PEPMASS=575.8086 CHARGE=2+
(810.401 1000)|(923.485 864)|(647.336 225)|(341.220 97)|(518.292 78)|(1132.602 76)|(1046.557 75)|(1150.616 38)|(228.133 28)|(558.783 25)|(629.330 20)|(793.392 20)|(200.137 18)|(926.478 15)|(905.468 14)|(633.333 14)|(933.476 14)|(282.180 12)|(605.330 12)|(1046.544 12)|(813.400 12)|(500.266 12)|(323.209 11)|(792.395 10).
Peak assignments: 518.29 = y3 +K[hydroxyisobutyryl]ER, 647.34 = y4 +E, 810.40 = y5 +Y, 923.49 = y6 +L, 228.13 = b2 +NL, 341.22 = b3 +L, 633.33 = b5 +YE, 629.33 = y4-H2O, 792.40 = y5-H2O, 905.47 = y6-H2O, 323.21 = b3-H2O, 200.14 = a2, 605.33 = a5, 1150.62 = parent
Hits:
1) NLLYEK[hydroxyisobutyryl]ER [90%]
Formula: C51H83N13O17
Precursor error: -0.3 ppm
Explained intensity: 90%
Backbone bonds with an ion: 4 of 7
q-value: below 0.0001
Organism: Mus musculus
Order taken from the database: N1-L2, K6-R8

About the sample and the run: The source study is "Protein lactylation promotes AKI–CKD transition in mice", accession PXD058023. This sample is of Mus musculus origin. Recorded for this sample: material: kidney. The protease used was trypsin. Instrument = timsTOF Pro. Charge deconvolution was applied to those fragments whose charge was readable.